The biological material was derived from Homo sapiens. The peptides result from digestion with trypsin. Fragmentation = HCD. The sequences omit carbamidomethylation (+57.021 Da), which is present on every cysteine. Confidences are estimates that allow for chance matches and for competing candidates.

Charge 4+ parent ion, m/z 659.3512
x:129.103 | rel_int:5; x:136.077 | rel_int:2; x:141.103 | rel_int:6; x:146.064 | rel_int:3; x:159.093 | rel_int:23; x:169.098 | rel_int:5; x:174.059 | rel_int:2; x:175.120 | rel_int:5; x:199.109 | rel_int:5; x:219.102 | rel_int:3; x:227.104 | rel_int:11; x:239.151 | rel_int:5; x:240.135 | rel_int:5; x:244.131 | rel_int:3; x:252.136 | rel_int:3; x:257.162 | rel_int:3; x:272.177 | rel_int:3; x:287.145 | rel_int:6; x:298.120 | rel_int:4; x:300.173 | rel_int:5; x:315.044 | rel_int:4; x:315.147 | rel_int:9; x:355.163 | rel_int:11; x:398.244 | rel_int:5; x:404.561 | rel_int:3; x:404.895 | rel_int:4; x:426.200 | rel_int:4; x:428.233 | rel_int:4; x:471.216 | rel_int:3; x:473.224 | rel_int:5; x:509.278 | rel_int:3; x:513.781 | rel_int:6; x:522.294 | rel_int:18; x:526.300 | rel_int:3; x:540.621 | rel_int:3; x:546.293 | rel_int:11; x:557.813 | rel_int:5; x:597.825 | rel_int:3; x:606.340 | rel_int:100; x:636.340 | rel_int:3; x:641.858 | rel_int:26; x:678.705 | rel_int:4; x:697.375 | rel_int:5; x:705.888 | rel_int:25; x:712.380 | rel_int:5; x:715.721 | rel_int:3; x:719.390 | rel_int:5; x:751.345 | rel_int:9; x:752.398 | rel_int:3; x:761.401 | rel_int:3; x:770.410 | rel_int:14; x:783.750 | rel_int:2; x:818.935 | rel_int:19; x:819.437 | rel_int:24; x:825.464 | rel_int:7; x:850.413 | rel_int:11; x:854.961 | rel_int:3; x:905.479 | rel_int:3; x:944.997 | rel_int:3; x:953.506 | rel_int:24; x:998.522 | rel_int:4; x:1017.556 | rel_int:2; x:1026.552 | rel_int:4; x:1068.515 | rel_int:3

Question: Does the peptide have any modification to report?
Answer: Yes. Mods: acetylation on the N-terminus.

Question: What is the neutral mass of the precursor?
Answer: With 1.00728 as the proton mass, (m/z − 1.00728) × 4 = 2633.376 Da.

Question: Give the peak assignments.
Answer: 606.340 y11++ | 641.858 y12++ | 705.888 y13++ | 819.437 y15++ isotope | 953.506 y18++ | 159.093 imm(W) | 818.935 y15++ | 522.294 y9++ | 770.410 y14++ | 546.293 y15+++ | 355.163 internal-PEQ | 227.104 internal-PE | 315.147 internal-WQ | 287.145 b2 | 141.103 internal-AP-CO | 513.781 y9-NH3++ | 697.375 y13-NH3++ | 199.109 internal-PT | 300.173 internal-LW | 719.390 y6 | 169.098 internal-AP | 175.120 y1 | 557.813 y10++ | 473.224 b3 | 398.244 internal-KPTA | 240.135 internal-APA | 1026.552 y9-NH3 | 426.200 internal-APEQ | 678.705 y19+++ | 428.233 internal-LWQ | 998.522 b8 | 404.895 y11+++ isotope | 272.177 internal-LW-CO | 404.561 y11+++ | 597.825 y11-NH3++ | 146.064 a1 | 761.401 y14-H2O++ | 944.997 y18-NH3++ | 257.162 y2-NH3 | 136.077 imm(Y) | 1017.556 y19++ | 174.059 b1

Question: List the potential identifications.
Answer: (ac)-MLWQKPTAPEQAPAPARPYQGVR, 0.99

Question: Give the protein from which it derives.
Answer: POU domain class 2-associating factor 1 (POU2AF1, Q16633), residues 1 to 23.